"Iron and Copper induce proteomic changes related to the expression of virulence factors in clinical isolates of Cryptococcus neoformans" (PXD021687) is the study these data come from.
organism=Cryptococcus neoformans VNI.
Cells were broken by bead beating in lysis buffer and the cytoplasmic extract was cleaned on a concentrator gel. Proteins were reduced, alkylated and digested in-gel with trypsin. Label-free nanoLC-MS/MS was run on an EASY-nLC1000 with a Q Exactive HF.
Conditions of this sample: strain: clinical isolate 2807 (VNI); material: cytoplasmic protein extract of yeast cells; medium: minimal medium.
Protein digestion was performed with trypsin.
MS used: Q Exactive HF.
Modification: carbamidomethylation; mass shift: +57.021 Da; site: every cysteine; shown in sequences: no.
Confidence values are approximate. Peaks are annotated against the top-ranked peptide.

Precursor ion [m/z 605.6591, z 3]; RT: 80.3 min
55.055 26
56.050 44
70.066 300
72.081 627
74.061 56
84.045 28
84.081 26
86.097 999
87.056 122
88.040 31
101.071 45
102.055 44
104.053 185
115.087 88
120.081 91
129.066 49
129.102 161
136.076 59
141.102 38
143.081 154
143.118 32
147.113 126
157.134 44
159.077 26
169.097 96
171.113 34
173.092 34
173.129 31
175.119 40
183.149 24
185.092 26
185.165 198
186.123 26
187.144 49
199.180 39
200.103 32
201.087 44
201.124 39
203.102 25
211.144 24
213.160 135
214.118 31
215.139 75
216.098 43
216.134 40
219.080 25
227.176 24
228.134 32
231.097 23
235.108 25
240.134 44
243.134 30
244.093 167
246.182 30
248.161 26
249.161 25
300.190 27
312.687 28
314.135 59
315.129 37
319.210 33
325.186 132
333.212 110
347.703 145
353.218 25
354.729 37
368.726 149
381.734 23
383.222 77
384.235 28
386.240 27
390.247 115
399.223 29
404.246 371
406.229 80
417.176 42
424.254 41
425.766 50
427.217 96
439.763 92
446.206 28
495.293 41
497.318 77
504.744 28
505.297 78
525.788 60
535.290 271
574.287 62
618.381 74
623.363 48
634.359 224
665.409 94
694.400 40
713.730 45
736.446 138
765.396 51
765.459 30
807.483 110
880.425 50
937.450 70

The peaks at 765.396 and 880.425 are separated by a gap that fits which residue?
That is a gap of 115.029, so it matches aspartate (D) (residue mass 115.027).

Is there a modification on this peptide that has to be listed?
None to report.

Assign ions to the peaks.
147.11 y1 +K | 74.06 y1^2+ | 246.18 y2 +V | 333.21 y3 +S | 404.25 y4 +A | 535.29 y5 +M | 634.36 y6 +V | 765.40 y7 +M | 880.43 y8 +D | 937.45 y9 +G | 504.74 y10^2+ +A | 228.13 b2 +LN | 384.24 b3 +R | 497.32 b4 +L | 249.16 b4^2+ | 665.41 b6 +PA | 736.45 b7 +A | 368.73 b7^2+ | 807.48 b8 +A | 439.76 b9^2+ +A | 525.79 b11^2+ +GD | 129.10 y1-18 | 386.24 y4-18 | 101.07 AG-28 internal | 115.09 AA-28 internal | 129.07 AG internal | 141.10 PA-28 internal | 143.08 AA internal | 159.08 AS internal | 169.10 PA internal | 183.15 LP-28 internal | 200.10 AAG internal | 211.14 LP internal | 214.12 AAA internal | 240.13 PAA internal | 244.09 AGD internal | 315.13 AAGD internal | 353.22 LPAA internal | 70.07 immonium P | 72.08 immonium V | 84.08 immonium K-17 | 86.10 immonium L/I | 87.06 immonium N | 88.04 immonium D | 104.05 immonium M

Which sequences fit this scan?
LNRLPAAAAGDMVMASVK
Confidence: 0.99
Other possibilities: n/a

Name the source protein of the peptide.
Large subunit ribosomal protein L23 (CNAG_01976, J9W225), residues 47 to 64.

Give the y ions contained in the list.
y1, y2, y3, y4, y5, y6, y7, y8, y9 and y10.

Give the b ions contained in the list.
b2, b3, b4, b6, b7, b8, b9 and b11.